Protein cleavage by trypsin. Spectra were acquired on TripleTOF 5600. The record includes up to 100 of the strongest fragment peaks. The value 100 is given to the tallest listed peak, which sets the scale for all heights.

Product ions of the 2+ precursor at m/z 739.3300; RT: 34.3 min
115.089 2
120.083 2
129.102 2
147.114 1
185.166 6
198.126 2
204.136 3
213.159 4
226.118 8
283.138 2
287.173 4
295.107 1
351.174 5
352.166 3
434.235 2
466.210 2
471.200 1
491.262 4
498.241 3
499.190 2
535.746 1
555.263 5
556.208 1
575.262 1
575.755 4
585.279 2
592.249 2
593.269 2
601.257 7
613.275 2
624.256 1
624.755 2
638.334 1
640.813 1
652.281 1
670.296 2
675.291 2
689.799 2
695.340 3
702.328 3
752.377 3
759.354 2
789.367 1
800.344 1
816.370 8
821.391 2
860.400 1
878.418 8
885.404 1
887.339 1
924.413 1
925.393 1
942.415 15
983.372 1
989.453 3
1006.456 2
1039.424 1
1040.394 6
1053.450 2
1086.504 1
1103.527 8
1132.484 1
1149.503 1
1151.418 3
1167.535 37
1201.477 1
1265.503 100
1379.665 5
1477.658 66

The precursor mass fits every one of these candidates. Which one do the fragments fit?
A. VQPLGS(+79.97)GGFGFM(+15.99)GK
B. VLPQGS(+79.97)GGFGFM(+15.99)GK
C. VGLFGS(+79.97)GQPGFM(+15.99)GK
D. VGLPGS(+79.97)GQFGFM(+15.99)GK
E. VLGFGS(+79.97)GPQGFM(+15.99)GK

Choose B, VLPQGS(+79.97)GGFGFM(+15.99)GK.

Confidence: 0.99
Fragment assignments: y1 147.11 | y2 204.14 | y3 351.17 | y4 498.24 | y5 555.26 | y6 702.33 | y7 759.35 | y8 816.37 | y9 983.37 | y10 1040.39 | y12 1265.50 | y13^2+ 689.80 | b2 213.16 | y1-H2O 129.10 | y3-CH4SO 287.17 | y5-CH4SO 491.26 | y6-CH4SO 638.33 | y8-CH4SO 752.38 | y9-H3PO4 885.40 | y10-H3PO4 942.42 | y11-NH3 1151.42 | y11-H3PO4^2+ 535.75 | y12-H3PO4 1167.54 | y12-H2O^2+ 624.26 | y13-H3PO4^2+ 640.81 | a2 185.17 | precursor 1477.66 | int PQ-CO 198.13 | int PQ 226.12 | int FGF 352.17 | immonium F 120.08